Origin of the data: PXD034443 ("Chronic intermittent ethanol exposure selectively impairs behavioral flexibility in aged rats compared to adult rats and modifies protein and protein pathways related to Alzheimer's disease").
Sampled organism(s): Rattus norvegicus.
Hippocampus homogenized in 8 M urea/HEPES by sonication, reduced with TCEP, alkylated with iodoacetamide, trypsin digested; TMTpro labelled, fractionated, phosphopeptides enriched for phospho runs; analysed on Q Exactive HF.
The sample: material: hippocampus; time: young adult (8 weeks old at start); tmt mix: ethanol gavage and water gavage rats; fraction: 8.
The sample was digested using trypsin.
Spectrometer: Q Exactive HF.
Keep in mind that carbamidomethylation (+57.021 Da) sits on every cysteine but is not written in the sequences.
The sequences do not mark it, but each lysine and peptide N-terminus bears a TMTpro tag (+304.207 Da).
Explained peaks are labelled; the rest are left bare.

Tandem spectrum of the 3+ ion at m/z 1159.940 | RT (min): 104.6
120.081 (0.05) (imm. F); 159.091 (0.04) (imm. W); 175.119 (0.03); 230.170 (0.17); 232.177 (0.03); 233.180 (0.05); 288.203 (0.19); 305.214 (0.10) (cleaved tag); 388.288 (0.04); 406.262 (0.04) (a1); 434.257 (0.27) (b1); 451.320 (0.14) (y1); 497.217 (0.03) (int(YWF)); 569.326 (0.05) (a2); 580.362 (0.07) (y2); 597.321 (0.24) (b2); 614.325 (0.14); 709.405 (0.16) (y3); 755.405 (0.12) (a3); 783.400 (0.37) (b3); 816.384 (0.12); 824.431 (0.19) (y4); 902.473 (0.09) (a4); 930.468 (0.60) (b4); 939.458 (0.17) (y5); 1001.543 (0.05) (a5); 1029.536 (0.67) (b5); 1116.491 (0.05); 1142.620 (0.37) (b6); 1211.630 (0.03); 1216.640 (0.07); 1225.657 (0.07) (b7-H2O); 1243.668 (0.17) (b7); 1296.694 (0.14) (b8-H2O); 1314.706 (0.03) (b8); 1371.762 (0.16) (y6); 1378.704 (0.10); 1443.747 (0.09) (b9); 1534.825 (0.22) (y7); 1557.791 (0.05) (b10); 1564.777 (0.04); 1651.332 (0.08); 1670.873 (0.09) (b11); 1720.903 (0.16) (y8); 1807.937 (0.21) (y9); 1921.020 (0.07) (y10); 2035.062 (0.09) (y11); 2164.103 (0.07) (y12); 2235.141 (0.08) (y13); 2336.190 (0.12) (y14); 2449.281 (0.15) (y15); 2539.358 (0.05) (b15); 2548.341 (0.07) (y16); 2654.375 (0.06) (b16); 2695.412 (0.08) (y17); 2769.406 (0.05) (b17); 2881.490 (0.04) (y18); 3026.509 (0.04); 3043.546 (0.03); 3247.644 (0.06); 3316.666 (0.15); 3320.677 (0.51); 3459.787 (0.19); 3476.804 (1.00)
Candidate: EYWFVLTAENLSWYKDDEEK [99%]
Share of listed intensity explained: 66%
Cleavages seen: 19 of 19
Protein match: Dynamin-1 (Dnm1, P21575)
Organism: Rattus norvegicus
Precursor neutral mass: 3476.798 Da